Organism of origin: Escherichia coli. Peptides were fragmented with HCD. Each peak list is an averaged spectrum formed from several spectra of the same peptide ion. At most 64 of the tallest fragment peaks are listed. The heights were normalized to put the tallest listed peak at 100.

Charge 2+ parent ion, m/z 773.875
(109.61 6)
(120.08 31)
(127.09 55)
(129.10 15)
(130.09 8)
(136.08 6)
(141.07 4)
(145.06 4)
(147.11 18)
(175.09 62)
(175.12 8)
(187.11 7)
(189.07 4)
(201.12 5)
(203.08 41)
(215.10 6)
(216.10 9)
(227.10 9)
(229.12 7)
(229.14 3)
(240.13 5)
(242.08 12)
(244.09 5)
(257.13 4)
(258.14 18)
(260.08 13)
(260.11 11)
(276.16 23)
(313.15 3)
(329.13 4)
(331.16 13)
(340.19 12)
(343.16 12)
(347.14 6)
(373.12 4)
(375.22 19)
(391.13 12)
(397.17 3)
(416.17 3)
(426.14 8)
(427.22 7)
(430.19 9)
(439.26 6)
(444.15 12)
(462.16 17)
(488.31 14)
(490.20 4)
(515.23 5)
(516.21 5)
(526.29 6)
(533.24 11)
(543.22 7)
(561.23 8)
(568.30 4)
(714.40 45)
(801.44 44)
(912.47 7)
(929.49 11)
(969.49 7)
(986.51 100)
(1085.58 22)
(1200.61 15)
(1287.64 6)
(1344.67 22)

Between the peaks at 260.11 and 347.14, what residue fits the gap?
Delta = 87.03; match: serine (S) (residue mass 87.03).

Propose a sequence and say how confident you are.
AMGSDVGQSPELVEK
Assignment confidence: firm, 99%
Could also be: -

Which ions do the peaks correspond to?
y1-H2O = 129.10 | y1-NH3 = 130.09 | internal GS = 145.06 | y1 = 147.11 | a2 = 175.09 | internal DV-CO = 187.11 | internal MG = 189.07 | internal VE-CO = 201.12 | b2 = 203.08 | internal DV = 215.10 | internal QS = 216.10 | internal PE = 227.10 | internal VE = 229.12 | internal GSD-H2O = 242.08 | y2-H2O = 258.14 | internal GSD = 260.08 | b3 = 260.11 | y2 = 276.16 | internal QSP = 313.15 | b4-H2O = 329.13 | internal PEL = 340.19 | b4 = 347.14 | y3 = 375.22 | internal MGSD = 391.13 | internal SPEL = 427.22 | internal PELV = 439.26 | b5-H2O = 444.15 | b5 = 462.16 | y4 = 488.31 | a6 = 533.24 | b6-H2O = 543.22 | b6 = 561.23 | internal PELVE = 568.30 | y6 = 714.40 | y7 = 801.44 | y8-NH3 = 912.47 | y8 = 929.49 | y9-NH3 = 969.49 | y9 = 986.51 | y10 = 1085.58 | y11 = 1200.61 | y12 = 1287.64 | y13 = 1344.67

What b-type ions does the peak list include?
b2, b3, b4, b5 and b6.

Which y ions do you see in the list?
y1, y2, y3, y4, y6, y7, y8, y9, y10, y11, y12 and y13.

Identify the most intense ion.
m/z 986.51 is assigned as y9, that is, the last 9 residues (GQSPELVEK), charge 1+.

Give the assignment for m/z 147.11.
Identity of m/z 147.11: y1 - the last residue (K), charge 1+.